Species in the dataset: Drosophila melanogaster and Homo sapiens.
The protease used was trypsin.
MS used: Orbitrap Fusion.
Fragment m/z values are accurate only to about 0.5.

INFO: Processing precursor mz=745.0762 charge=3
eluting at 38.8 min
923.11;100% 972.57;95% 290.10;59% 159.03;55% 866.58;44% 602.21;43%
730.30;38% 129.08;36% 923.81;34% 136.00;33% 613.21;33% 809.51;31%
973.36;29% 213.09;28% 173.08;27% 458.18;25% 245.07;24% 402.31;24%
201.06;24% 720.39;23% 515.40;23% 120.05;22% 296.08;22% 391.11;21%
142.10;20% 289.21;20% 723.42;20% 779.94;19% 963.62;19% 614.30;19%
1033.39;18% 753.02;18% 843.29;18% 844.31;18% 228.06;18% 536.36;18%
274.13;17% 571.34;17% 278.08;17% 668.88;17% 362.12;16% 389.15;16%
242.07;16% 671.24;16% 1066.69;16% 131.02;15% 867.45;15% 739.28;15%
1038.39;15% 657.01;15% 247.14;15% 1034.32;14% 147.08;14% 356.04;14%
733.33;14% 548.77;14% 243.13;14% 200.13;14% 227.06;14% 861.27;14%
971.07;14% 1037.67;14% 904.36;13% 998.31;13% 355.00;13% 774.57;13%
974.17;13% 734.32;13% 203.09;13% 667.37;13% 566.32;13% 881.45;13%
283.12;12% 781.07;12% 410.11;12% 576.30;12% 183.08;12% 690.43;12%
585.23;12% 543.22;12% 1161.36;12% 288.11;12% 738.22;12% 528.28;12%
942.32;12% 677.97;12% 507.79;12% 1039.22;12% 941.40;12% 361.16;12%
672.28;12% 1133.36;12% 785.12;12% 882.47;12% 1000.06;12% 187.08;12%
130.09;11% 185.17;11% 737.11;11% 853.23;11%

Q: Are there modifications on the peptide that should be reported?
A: No modifications to list.

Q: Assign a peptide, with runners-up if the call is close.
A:
  TGMVLNITELKEAIETVIMK [99%]

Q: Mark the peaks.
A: 129.08 -> y1-H2O, 131.02 -> a2, 147.08 -> y1, 159.03 -> b2, 278.08 -> y2, 290.10 -> b3, 389.15 -> b4, 391.11 -> y3, 720.39 -> y6, 739.28 -> precursor-H2O(3+), 753.02 -> y13(2+), 809.51 -> y14(2+), 866.58 -> y15(2+), 904.36 -> y8, 923.11 -> y16(2+), 972.57 -> y17(2+), 1033.39 -> y9, 1034.32 -> y9 iso1, 1038.39 -> y18(2+), 1066.69 -> y19(2+)

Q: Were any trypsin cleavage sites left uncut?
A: No cut occurred after K11, so the count is 1.

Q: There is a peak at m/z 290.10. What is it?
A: Assignment for m/z 290.10: b3, i.e. the first 3 residues (TGM), charge 1+.

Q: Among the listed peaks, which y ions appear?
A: y1, y2, y3, y6, y8, y9, y13, y14, y15, y16, y17, y18 and y19.

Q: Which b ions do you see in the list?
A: b2, b3 and b4.